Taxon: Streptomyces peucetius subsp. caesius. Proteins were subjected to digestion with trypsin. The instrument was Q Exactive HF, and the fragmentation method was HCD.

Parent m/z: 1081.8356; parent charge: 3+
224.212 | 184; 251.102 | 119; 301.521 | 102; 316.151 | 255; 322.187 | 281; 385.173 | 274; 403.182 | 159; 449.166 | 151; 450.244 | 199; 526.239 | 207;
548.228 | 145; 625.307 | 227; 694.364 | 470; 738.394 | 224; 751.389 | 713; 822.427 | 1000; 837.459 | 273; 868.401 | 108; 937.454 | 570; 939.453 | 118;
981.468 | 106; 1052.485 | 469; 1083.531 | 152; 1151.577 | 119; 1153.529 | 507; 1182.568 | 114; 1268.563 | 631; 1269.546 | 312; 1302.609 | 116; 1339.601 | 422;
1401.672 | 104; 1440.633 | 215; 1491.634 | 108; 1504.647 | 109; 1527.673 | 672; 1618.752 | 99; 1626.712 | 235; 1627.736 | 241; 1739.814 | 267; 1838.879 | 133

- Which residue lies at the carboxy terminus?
  Arginine [R].

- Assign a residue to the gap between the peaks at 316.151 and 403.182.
  A difference of 87.031 is observed; it matches serine (S), residue mass 87.032.

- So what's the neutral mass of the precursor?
  The expression (m/z − 1.00728) × 3 evaluates to 3242.485 Da.

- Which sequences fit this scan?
  TDVSYANEPGAHYVLVSTADTDDAGPFQFR
Certainty: 99%

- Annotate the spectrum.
  322.187 = y2 | 450.244 = y3 | 694.364 = y5 | 751.389 = y6 | 822.427 = y7 | 937.454 = y8 | 1052.485 = y9 | 1153.529 = y10 | 1268.563 = y11 | 1339.601 = y12 | 1440.633 = y13 | 1527.673 = y14 | 1626.712 = y15 | 1739.814 = y16 | 1838.879 = y17 | 1182.568 = y22++ | 316.151 = b3 | 403.182 = b4 | 1504.647 = b14 | 385.173 = b4-H2O | 548.228 = b5-H2O | 251.102 = internal SY | 526.239 = internal PGAHY | 625.307 = internal PGAHYV

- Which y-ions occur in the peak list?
  y2, y3, y5, y6, y7, y8, y9, y10, y11, y12, y13, y14, y15, y16, y17 and y22.

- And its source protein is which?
  M67 family metallopeptidase (OGH68_13205, A0ABY6I5S4), residues 91 to 120.

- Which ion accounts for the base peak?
  The ion at m/z 822.427 is y7, corresponding to the last 7 residues (AGPFQFR), charge 1+.